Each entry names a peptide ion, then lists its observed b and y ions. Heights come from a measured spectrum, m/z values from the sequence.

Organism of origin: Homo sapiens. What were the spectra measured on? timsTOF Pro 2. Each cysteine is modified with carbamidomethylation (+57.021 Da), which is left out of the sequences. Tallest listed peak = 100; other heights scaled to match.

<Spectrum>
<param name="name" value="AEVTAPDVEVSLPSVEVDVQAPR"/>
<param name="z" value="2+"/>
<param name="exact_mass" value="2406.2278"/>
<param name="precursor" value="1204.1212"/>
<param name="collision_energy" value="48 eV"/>
<MZ>272.172 472.240 570.336 685.363 784.431 912.431 1011.499 1196.627 1211.615 1396.743 1495.812</MZ>
<height>100 70 40 37 40 23 42 86 18 19 35</height>
<ion>"y2" "b5" "y5" "y6" "y7" "b9" "b10" "y11" "b12" "y13" "y14"</ion>
</Spectrum>

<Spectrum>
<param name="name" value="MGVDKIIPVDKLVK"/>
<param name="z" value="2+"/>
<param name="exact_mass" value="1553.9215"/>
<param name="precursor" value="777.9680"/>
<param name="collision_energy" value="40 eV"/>
<MZ>359.265 403.165 487.360 757.428 798.508 953.549 1024.677 1152.771</MZ>
<height>73 24 43 20 41 55 100 20</height>
<ion>"y3" "b4" "y4" "b7" "y7" "b9" "y9" "y10"</ion>
</Spectrum>

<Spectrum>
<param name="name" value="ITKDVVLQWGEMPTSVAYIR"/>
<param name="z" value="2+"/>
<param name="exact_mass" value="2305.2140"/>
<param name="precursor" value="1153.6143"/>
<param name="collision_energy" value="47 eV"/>
<MZ>656.398 769.482 1083.620 1223.609 1400.724 1537.747</MZ>
<height>86 23 23 100 95 51</height>
<ion>"b6" "b7" "b9" "y11" "b12" "y13"</ion>
</Spectrum>

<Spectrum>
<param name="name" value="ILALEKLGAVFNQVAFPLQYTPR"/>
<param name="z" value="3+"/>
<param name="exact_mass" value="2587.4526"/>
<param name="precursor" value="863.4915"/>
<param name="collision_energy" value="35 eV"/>
<MZ>227.175 272.172 373.219 437.743 511.277 536.283 540.339 635.382 660.359 664.341 699.411 717.380 748.945 777.425 781.518 784.464 838.540 874.478 909.577 1008.645 1021.547 1025.068 1027.096 1092.584 1181.650 1191.652 1269.757 1433.754 1567.921 1580.822</MZ>
<height>36 12 100 57 11 58 87 50 16 24 37 12 11 12 53 37 23 76 32 14 47 84 11 57 40 29 12 12 11 11</height>
<ion>"b2" "y2" "y3" "y7++" "y8++" "y4" "b5" "b12++" "y11++" "y5" "b13++" "y12++" "b14++" "y6" "b7" "b15++" "b8" "y7" "b9" "b10" "y8" "y18++" "b19++" "y9" "y21++" "y10" "b12" "y12" "b15" "y13"</ion>
</Spectrum>